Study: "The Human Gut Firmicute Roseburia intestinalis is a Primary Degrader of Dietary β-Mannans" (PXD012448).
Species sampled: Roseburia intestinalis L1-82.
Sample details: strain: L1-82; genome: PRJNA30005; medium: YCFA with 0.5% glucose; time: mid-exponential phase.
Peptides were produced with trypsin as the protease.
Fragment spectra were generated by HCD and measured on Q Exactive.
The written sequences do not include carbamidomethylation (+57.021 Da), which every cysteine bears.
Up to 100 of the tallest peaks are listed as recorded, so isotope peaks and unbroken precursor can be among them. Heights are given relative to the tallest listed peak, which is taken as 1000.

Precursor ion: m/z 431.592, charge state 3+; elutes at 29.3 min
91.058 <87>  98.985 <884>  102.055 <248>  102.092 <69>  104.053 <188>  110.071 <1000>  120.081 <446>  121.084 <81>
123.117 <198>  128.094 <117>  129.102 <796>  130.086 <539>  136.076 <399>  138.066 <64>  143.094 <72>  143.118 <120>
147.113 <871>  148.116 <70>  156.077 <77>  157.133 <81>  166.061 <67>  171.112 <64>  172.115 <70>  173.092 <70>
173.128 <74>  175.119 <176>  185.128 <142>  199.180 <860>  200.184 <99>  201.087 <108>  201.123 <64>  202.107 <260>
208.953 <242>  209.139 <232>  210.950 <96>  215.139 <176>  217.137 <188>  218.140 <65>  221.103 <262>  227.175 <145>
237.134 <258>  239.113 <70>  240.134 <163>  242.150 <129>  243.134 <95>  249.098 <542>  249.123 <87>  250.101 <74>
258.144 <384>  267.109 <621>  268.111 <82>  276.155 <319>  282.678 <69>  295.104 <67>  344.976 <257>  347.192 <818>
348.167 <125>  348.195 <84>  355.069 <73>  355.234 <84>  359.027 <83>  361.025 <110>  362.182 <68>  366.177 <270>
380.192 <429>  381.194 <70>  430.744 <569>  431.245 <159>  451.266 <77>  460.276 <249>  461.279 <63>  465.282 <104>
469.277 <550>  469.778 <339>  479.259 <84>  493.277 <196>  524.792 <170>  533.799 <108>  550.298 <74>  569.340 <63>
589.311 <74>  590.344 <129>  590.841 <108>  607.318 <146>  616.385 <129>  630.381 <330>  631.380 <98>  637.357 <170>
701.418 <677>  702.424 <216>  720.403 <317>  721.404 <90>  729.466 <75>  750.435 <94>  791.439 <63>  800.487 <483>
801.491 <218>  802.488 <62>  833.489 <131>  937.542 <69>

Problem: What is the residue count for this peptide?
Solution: It has 12 residues.

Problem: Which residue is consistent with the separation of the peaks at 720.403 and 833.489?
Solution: Peak-to-peak difference 113.086; matches leucine or isoleucine (L/I), residue mass 113.084.

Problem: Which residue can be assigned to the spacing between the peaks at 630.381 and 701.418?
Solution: With a residue mass of 71.037, alanine (A) matches the gap of 71.037.

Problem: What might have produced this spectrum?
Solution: LLEHVAGLIAEK
ID confidence: high, 99%
Other possibilities: none

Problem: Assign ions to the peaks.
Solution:
- 147.11: y1
- 276.16: y2
- 347.19: y3
- 460.28: y4
- 630.38: y6
- 701.42: y7
- 800.49: y8
- 937.54: y9
- 469.28: y9²⁺
- 533.80: y10²⁺
- 590.34: y11²⁺
- 227.18: b2
- 493.28: b4
- 720.40: b7
- 833.49: b8
- 129.10: y1-H2O
- 130.09: y1-NH3
- 258.14: y2-H2O
- 524.79: y10-H2O²⁺
- 199.18: a2
- 465.28: a4
- 143.12: int. VA-CO
- 157.13: int. IA-CO
- 171.11: int. VA
- 173.09: int. AE-CO
- 185.13: int. IA
- 201.09: int. AE
- 209.14: int. HV-CO
- 215.14: int. LE-CO
- 237.13: int. HV
- 239.11: int. EH-CO
- 242.15: int. AGL
- 243.13: int. LE
- 249.10: int. EH-H2O
- 267.11: int. EH
- 348.17: int. EHV-H2O
- 355.23: int. AGLI
- 362.18: int. LEH-H2O
- 366.18: int. EHV
- 380.19: int. LEH
- 479.26: int. LEHV
- 102.06: immonium E
- 110.07: immonium H
- 148.12: y1 13C
- 200.18: a2 13C
- 250.10: int. EH-H2O 13C
- 268.11: int. EH 13C
- 348.20: y3 13C
- 381.19: int. LEH 13C
- 461.28: y4 13C
- 469.78: y9²⁺ 13C
- 590.84: y11²⁺ 13C
- 631.38: y6 13C
- 702.42: y7 13C
- 721.40: b7 13C
- 801.49: y8 13C
- 802.49: y8 13C2

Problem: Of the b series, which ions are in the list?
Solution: b2, b4, b7 and b8.

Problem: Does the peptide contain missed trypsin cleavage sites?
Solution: Zero.

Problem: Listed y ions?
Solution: y1, y2, y3, y4, y6, y7, y8, y9, y10 and y11.